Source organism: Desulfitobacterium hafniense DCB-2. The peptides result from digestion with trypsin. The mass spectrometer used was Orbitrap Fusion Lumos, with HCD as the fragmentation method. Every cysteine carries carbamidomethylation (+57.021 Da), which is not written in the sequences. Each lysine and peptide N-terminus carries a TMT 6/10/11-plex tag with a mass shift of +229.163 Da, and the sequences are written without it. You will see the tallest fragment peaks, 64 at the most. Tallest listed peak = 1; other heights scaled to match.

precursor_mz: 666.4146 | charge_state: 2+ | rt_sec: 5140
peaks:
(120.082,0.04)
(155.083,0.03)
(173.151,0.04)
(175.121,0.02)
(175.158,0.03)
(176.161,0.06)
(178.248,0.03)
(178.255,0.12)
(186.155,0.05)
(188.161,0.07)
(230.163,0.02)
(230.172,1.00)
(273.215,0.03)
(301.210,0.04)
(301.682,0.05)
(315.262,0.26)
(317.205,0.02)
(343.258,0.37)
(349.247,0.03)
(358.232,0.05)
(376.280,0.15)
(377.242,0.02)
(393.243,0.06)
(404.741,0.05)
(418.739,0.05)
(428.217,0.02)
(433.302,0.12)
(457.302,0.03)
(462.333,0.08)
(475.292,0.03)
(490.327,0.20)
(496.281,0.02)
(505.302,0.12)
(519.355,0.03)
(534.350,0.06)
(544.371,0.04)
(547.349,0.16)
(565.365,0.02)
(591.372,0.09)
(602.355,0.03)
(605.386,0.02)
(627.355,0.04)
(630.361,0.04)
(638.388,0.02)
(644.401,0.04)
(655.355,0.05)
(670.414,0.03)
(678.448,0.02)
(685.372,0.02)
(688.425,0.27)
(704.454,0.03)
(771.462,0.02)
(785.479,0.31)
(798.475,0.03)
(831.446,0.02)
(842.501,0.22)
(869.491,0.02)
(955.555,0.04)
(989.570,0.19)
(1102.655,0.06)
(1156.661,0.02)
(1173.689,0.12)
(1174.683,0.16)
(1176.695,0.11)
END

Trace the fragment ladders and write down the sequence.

The precursor sits at m/z 666.4146 with charge 2+, so the neutral mass is 1330.815 Da.

y series | from C-terminus | start H2O + H+ (19.018):
y1 376.280: +357.262 = K(+229.16)
y2 433.302: +57.022 = G
y3 534.350: +101.048 = T
y4 591.372: +57.022 = G
y5 688.425: +97.053 = P
y6 785.479: +97.054 = P
y7 842.501: +57.022 = G
y8 989.570: +147.069 = F
Gap between the last y ion and the whole peptide (MH+): 342.25 = L/I with the terminal +229.16

From the N-terminus, the b series, with one proton (1.007) as its origin:
b1 343.258: +342.251 = L/I with the terminal +229.16
b2 490.327: +147.069 = F
b3 547.349: +57.022 = G
b4 644.401: +97.052 = P
b6 798.475: +154.074 = perhaps G + P (order unknown)
Beyond the last b ion, up to the whole peptide (MH+, less water): 515.34 = residues left unassigned

Spectrum assigned to LFGPPGTGK (calc. 1330.801 Da). Note that the steps do not separate L from I.

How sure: firm, 99%
Annotation:
120.082: imm. F
155.083: internal-GP
230.172: cleaved tag
315.262: a1
343.258: b1
376.280: y1
393.243: y6(2+)
433.302: y2
462.333: a2
490.327: b2
519.355: a3
534.350: y3
547.349: b3
591.372: y4
644.401: b4
670.414: y5-H2O
688.425: y5
785.479: y6
798.475: b6
842.501: y7
989.570: y8